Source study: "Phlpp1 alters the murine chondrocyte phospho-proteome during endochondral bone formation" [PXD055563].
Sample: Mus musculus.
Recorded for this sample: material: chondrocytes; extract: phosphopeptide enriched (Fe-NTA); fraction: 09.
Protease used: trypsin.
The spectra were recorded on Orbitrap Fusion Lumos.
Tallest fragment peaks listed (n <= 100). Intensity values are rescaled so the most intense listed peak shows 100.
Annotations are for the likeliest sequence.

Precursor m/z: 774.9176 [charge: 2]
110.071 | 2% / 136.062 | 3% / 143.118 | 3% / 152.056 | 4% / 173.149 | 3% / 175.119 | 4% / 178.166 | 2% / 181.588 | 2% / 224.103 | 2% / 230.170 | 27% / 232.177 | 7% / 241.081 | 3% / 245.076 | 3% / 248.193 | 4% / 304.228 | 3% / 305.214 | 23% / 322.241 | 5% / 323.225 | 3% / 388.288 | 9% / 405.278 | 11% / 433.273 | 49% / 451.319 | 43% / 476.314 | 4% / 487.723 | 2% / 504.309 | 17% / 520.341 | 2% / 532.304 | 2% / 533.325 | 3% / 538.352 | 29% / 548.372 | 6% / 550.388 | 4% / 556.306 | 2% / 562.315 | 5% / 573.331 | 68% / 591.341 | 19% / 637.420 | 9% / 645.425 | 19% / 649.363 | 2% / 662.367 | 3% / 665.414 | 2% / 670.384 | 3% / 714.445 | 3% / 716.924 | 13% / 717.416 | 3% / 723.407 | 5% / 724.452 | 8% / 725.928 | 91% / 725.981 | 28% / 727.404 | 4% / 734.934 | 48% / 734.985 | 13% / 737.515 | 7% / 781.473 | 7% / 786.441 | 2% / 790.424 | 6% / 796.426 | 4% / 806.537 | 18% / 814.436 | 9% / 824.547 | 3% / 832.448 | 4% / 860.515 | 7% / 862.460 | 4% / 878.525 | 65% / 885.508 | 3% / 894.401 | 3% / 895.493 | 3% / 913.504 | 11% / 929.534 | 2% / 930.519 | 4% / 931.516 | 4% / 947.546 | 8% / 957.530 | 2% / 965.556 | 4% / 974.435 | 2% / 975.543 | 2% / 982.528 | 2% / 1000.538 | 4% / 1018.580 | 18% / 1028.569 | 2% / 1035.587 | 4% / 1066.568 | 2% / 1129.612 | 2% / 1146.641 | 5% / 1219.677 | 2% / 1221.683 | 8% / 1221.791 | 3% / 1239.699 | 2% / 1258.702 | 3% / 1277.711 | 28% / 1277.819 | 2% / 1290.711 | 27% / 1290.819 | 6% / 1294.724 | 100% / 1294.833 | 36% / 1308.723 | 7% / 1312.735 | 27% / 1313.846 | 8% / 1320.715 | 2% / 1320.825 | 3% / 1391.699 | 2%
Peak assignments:
y1 451.319
y2 538.352
y3 637.420
y4 724.452
y5 781.473
y6 878.525
b1 433.273
b2 504.309
y2-H2O 520.341
y6-H2O 860.515
y7-H3PO4 947.546
y8-H3PO4 1018.580
b3-H3PO4 573.331
b4-H3PO4 670.384
b5-H3PO4 727.404
b6-H3PO4 814.436
b6-H2O 894.401
b7-H3PO4 913.504
b8-H3PO4 1000.538
a1 405.278
a2 476.314
precursor-H3PO4++ 725.928
tag ion 305.214
Possible sequences:
1. [TMTpro]-QAS[Phospho]PGSVSK[TMTpro] (99%)
Modified residues: a TMTpro tag on the N-terminus, phosphorylation on S3 and a TMTpro tag on K9
Error: +0.1 ppm
Intensity explained: 44%
Bond coverage: 8 of 8
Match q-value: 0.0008
Protein's organism: Mus musculus
Observed mass: 1547.821 Da
Residues the ladder does not order: none